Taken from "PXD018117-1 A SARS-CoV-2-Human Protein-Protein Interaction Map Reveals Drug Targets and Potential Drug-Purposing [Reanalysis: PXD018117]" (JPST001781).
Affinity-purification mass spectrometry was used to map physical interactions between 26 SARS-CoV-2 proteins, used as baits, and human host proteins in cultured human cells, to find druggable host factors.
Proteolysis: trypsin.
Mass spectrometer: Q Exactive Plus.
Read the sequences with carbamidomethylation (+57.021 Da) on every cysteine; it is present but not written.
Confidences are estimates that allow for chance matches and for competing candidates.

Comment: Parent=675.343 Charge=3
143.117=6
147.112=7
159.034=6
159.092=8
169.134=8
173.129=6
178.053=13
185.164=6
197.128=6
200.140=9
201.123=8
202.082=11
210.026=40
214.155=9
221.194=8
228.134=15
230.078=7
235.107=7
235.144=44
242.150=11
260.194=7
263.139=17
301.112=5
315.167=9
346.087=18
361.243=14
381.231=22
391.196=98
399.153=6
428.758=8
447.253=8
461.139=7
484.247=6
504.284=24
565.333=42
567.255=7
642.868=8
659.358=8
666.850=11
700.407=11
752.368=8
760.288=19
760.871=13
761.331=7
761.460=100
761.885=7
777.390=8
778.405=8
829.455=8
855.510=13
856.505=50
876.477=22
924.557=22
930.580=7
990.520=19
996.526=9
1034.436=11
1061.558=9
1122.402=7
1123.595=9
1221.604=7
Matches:
* YVQIPTTCANDPVGFTLK - weak, 50%
* YVQLPTTCANDPVGFTLK - weak, 50%
Leucine and isoleucine cannot be told apart here.
Fragment assignments, assuming the first: y1 147.112, int. PV-CO 169.134, int. PV 197.128, int. VQ-CO 200.140, int. ND-CO 202.082, int. QI-CO 214.155, int. VQ 228.134, int. ND 230.078, a2 235.144, int. QI 242.150, y2 260.194, b2 263.139, int. AND 301.112, y3 361.243, y7++ 381.231, b3 391.196, b4 504.284, y5 565.333, y14-NH3++ 752.368, y14++ 760.871, y7 761.460, y8 876.477, y9 990.520, y10 1061.558, y11 1221.604